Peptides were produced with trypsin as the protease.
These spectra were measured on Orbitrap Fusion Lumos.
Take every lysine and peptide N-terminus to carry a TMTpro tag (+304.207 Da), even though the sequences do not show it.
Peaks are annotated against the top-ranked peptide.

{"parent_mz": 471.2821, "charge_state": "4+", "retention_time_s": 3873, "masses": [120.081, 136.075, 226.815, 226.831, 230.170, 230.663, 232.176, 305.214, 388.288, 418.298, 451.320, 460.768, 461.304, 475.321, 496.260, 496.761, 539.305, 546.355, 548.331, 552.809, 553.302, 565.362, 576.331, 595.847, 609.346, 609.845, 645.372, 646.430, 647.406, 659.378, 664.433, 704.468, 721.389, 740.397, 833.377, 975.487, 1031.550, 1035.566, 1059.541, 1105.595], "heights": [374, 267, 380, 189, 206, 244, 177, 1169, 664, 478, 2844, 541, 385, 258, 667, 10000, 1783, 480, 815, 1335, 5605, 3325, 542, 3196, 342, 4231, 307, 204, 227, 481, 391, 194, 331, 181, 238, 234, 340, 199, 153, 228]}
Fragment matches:
y1: 451.320
y2: 565.362
y3: 664.433
b1: 418.298
b2: 475.321
b4: 721.389
b6^2: 496.761
b7: 1105.595
b7^2: 553.302
b8^2: 609.845
b9^2: 659.378
y2-NH3: 548.331
y3-NH3: 647.406
b6-NH3: 975.487
whole tag: 305.214
Interpretation: LGMDRDIIVNK [99%]
Modified residues: only the fixed ones
Monoisotopic mass: 1881.1003 Da
Share of listed intensity explained: 69%
Bonds covered: 8 of 10
Order not fixed by the main ion series: M3-D4, R5-D6